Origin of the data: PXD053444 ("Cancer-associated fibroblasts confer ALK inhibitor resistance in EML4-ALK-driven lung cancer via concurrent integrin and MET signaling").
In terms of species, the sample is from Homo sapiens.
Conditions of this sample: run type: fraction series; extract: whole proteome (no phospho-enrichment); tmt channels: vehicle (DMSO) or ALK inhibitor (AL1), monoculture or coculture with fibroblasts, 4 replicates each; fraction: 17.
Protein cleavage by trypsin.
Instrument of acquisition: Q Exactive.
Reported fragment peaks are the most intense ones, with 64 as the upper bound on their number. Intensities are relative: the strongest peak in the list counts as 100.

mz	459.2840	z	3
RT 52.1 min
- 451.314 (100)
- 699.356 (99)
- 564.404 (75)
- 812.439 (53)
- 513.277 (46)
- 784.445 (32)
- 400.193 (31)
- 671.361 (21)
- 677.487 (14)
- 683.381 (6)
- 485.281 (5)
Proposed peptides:
  RNEIWLLK(+304.21): 0.99
Mods: a TMTpro tag on K8
Chemical formula: C58[13C]7H107N15[15N]2O15
Calculated monoisotopic mass: 1374.8308 Da
Precursor error: -0.5 ppm
Source protein: Heme-binding protein 1 (HEBP1, Q9NRV9)
Species: Homo sapiens
Measured neutral mass: 1374.830 Da
Interpreted peaks: 400.193 (b3) | 485.281 (a4) | 513.277 (b4) | 564.404 (y2) | 671.361 (a5) | 677.487 (y3) | 699.356 (b5) | 784.445 (a6) | 812.439 (b6)